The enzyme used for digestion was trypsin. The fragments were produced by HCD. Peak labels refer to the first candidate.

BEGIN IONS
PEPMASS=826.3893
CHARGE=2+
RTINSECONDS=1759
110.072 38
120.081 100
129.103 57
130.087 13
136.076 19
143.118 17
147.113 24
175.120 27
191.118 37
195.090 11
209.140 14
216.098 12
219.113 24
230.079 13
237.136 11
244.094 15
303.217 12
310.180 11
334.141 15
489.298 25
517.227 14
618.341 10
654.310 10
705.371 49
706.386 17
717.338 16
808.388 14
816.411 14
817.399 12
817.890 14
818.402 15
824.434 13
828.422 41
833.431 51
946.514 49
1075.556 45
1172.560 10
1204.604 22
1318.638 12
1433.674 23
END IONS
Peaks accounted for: y1 = 147.11 | y2 = 303.22 | y3 = 489.30 | y4 = 618.34 | y5 = 705.37 | y6 = 833.43 | y7 = 946.51 | y8 = 1075.56 | y9 = 1204.60 | y10 = 1318.64 | y11 = 1433.67 | y11++ = 717.34 | b2 = 219.11 | b3 = 334.14 | y1-H2O = 129.10 | y1-NH3 = 130.09 | y6-NH3 = 816.41 | a2 = 191.12 | int. QS = 216.10 | int. DN = 230.08 | int. NE = 244.09 | Imm-F = 120.08
Match: FADNEELQSEWRK
Reliability: very high, 99%
Modifications: none; Chemical formula: C72H106N20O25; Mass error: +0.2 ppm; Matched intensity: 67%; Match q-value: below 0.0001; Neutral mass: 1650.764 Da